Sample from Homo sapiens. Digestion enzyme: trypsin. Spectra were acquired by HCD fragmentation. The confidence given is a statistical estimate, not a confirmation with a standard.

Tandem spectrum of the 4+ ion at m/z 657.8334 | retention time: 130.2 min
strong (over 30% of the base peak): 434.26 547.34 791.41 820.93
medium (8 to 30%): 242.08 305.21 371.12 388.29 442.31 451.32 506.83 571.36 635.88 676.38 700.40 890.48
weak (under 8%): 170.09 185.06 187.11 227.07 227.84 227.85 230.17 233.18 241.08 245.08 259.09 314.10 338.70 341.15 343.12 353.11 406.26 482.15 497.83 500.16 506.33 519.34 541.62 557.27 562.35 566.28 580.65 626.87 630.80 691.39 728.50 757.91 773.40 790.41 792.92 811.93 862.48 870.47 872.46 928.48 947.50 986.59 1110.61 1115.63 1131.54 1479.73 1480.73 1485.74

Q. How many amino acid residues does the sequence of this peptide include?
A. It contains 14 residues.

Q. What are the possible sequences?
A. [+304.2071]-EIEDVGS[+79.9663]DEEEEK[+304.2071]K[+304.2071]
Chance of being right: 0.99

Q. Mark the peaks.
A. 227.07: ED-H2O internal, 241.08: EE-H2O internal, 245.08: ED internal, 259.09: EE internal, 305.21: tag ion, 406.26: a1, 434.26: b1, 442.31: y2^2, 451.32: y1, 497.83: y3-H2O^2, 506.83: y3^2, 519.34: a2, 547.34: b2, 562.35: y4-H2O^2, 571.36: y4^2, 626.87: y5-H2O^2, 635.88: y5^2, 676.38: b3, 691.39: y6-H2O^2, 700.40: y6^2, 757.91: y7^2, 773.40: b4-H2O, 791.41: b4, 820.93: y9-H3PO4^2, 862.48: a5, 870.47: y10-H3PO4^2, 872.46: b5-H2O, 890.48: b5, 947.50: b6, 1131.54: b8-H3PO4